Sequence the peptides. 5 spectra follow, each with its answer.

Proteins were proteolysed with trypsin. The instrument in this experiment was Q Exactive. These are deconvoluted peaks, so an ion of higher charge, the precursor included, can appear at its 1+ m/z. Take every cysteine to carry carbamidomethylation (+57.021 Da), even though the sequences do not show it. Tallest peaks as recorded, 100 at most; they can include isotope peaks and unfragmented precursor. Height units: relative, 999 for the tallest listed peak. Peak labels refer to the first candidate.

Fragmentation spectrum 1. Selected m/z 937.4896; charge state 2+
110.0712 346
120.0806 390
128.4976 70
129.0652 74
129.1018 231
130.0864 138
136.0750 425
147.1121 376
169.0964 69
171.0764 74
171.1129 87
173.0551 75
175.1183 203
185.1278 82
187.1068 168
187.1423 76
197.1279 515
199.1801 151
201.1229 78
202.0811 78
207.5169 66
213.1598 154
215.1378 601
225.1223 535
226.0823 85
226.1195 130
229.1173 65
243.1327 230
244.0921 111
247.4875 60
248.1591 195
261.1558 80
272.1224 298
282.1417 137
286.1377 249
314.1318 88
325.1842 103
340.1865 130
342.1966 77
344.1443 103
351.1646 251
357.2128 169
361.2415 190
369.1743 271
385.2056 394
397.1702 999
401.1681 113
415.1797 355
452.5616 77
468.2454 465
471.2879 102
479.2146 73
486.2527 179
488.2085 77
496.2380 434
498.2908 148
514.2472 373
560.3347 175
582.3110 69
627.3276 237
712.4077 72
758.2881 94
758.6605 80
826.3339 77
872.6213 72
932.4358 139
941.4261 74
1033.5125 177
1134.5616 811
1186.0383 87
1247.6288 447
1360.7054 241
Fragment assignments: y1 (147.1121); y2 (248.1591); y3 (361.2415); y5 (560.3347); y9 (1033.5125); y10 (1134.5616); y11 (1247.6288); y12 (1360.7054); b2 (243.1327); b4 (415.1797); b5 (514.2472); b6 (627.3276); y1-H2O (129.1018); y1-NH3 (130.0864); y4-H2O (471.2879); b2-H2O (225.1223); b3-H2O (282.1417); b4-H2O (397.1702); b5-H2O (496.2380); a2 (215.1378); a5 (486.2527); internal IG (171.1129); internal GD (173.0551); internal VL (213.1598); internal EN-H2O (226.0823); internal EN (244.0921); internal GDV (272.1224); internal IGD (286.1377); internal IGDV (385.2056)
Top hit: EIGDVLITTENEAQITK
Reliability: near certain
PTMs: none
Theoretical neutral mass: 1872.9680 Da
Explained intensity: 59%
Backbone bonds with an ion: 10 of 16

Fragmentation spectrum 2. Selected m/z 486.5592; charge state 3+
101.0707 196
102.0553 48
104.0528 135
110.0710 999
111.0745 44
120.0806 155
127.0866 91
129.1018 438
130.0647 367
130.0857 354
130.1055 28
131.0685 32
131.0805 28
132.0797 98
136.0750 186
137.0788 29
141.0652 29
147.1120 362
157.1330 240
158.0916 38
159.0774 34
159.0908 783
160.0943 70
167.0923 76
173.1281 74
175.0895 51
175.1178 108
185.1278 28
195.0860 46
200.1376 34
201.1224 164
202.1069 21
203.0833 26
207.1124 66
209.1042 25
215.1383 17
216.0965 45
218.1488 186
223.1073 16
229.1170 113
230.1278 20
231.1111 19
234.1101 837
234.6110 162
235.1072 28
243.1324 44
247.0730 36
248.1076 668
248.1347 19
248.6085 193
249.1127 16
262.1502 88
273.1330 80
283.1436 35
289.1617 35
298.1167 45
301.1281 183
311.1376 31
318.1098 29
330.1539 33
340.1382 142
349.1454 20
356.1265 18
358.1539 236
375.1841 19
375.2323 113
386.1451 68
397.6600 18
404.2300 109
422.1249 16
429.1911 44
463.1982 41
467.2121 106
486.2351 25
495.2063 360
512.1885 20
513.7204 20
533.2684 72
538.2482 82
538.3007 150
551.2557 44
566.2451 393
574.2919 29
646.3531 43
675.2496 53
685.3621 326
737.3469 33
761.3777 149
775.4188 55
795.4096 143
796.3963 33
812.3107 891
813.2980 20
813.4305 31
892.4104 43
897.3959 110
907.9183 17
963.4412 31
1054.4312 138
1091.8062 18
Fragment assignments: y1 (147.1120); y2 (218.1488); y3 (404.2300); y4 (533.2684); y5 (646.3531); y6 (761.3777); y7 (892.4104); b2 (301.1281); b4 (495.2063); b4++ (248.1076); b5 (566.2451); b6++ (349.1454); b7 (812.3107); b8++ (463.1982); b9 (1054.4312); y1-H2O (129.1018); y1-NH3 (130.0857); y2-H2O (200.1376); y2-NH3 (201.1224); b3-H2O (340.1382); a2 (273.1330); a3 (330.1539); a4 (467.2121); a5 (538.2482); internal GH-CO (167.0923); internal AM-CO (175.0895); internal GH (195.0860); internal AM (203.0833); internal HA (209.1042); internal IE-CO (215.1383); internal DI (229.1170); internal IE (243.1324); internal MD (247.0730); internal AMD (318.1098); imm. E (102.0553); imm. M (104.0528); imm. H (110.0710); imm. Y (136.0750); imm. W (159.0908); imm. H isotope (111.0745); y1-H2O isotope (130.1055); imm. Y isotope (137.0788); imm. W isotope (160.0943); b4++ isotope (248.6085); b4++ 2nd isotope (249.1127)
Top hit: HYGHAMDIEWAK
Reliability: near certain
PTMs: none
Theoretical neutral mass: 1456.6558 Da
Explained intensity: 63%
Backbone bonds with an ion: 9 of 11

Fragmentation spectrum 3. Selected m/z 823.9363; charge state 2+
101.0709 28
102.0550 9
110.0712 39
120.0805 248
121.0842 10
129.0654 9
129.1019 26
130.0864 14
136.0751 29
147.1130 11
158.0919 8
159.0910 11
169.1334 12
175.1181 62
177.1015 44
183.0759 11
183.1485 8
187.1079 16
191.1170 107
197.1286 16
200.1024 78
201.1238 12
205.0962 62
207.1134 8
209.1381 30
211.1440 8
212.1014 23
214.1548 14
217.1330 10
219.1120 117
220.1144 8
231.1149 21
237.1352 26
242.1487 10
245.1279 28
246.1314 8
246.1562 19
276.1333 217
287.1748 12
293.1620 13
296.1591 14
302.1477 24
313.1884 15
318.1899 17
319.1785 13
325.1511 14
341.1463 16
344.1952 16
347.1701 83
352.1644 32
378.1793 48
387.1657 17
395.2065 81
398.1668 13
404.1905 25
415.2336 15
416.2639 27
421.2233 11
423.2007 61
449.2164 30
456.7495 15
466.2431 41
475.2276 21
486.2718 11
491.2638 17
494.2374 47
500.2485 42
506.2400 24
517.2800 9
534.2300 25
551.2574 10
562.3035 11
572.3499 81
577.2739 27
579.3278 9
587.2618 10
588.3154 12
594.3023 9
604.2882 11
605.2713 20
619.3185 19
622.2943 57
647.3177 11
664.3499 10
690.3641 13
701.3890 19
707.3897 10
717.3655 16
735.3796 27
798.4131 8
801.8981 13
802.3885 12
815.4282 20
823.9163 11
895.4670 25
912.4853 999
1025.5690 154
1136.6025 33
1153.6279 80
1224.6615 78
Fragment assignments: y1 (175.1181); y2 (246.1562); y4 (416.2639); y6 (572.3499); y7 (701.3890); y8 (815.4282); y9 (912.4853); y9++ (456.7495); y10 (1025.5690); y11 (1153.6279); y12 (1224.6615); b2 (219.1120); b3 (276.1333); b4 (423.2007); b5 (494.2374); b6 (622.2943); b7 (735.3796); y1-NH3 (158.0919); y8-NH3 (798.4131); y9-NH3 (895.4670); y11-NH3 (1136.6025); b6-H2O (604.2882); b6-NH3 (605.2713); b7-H2O (717.3655); a2 (191.1170); a4 (395.2065); a5 (466.2431); a6 (594.3023); internal FG-CO (177.1015); internal IP-CO (183.1485); internal AQ (200.1024); internal FG (205.0962); internal IP (211.1440); internal PN (212.1014); internal QI-CO (214.1548); internal QI (242.1487); internal AQI (313.1884); internal PNE (341.1463); internal FAQ (347.1701); internal FGF (352.1644); internal PNEG (398.1668); internal GFAQ (404.1905); imm. Q (101.0709); imm. E (102.0550); imm. F (120.0805); imm. F isotope (121.0842); b2 isotope (220.1144)
Top hit: AFGFAQIPNEGVGLAR
Reliability: near certain
PTMs: none
Theoretical neutral mass: 1645.8576 Da
Explained intensity: 78%
Backbone bonds with an ion: 12 of 15

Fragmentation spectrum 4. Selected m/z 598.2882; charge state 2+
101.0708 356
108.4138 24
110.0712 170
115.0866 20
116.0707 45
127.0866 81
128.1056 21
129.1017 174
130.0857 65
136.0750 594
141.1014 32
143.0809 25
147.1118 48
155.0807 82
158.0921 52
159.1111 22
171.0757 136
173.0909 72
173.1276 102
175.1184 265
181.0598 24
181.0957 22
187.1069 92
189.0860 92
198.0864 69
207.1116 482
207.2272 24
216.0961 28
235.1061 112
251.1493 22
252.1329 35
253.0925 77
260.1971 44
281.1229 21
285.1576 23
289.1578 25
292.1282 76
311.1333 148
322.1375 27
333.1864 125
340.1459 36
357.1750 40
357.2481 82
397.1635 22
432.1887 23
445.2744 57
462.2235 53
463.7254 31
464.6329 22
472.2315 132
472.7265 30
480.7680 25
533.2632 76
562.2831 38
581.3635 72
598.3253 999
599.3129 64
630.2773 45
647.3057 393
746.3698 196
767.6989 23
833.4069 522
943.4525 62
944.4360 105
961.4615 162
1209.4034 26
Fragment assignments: y1 (175.1184); y3 (333.1864); y4 (462.2235); y5 (533.2632); y6 (647.3057); y7 (746.3698); y8 (833.4069); y9 (961.4615); b2 (235.1061); y1-NH3 (158.0921); y6-NH3 (630.2773); y9-H2O (943.4525); y9-NH3 (944.4360); y9-H2O++ (472.2315); y9-NH3++ (472.7265); b4-H2O (432.1887); a2 (207.1116); internal SV-CO (159.1111); internal SV (187.1069); internal QS-H2O (198.0864); internal QS (216.0961); internal YQ (292.1282); imm. Q (101.0708); imm. Y (136.0750)
Top hit: AYQSVNAESAR
Reliability: near certain
PTMs: none
Theoretical neutral mass: 1194.5629 Da
Explained intensity: 56%
Backbone bonds with an ion: 8 of 10

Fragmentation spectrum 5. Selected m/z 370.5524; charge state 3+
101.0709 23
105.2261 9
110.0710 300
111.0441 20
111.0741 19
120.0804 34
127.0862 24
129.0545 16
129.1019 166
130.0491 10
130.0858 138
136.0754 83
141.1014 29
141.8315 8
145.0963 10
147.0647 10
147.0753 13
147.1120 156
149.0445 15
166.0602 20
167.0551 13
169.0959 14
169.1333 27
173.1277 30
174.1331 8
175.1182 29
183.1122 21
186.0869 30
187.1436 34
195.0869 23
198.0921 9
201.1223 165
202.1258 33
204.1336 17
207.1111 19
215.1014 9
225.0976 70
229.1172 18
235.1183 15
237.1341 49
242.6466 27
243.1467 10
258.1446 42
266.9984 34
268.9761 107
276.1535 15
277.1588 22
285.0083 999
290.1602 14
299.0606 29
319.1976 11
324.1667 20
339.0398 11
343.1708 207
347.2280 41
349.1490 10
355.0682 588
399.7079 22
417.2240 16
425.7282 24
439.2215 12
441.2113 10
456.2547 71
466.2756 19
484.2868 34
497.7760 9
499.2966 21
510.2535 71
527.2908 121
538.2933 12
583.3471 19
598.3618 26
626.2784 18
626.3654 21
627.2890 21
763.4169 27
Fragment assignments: y1 (147.1120); y3 (347.2280); y4 (484.2868); y4++ (242.6466); b3 (343.1708); b4 (456.2547); b5 (527.2908); b6 (626.3654); b7 (763.4169); b8++ (425.7282); y1-H2O (129.1019); y1-NH3 (130.0858); y4-H2O (466.2756); a5 (499.2966); a6 (598.3618); internal VHS (324.1667); imm. H (110.0710); imm. H isotope (111.0741); y4++ isotope (243.1467)
Top hit: RADIAVHSLK
Reliability: near certain
PTMs: none
Theoretical neutral mass: 1108.6353 Da
Explained intensity: 32%
Backbone bonds with an ion: 7 of 9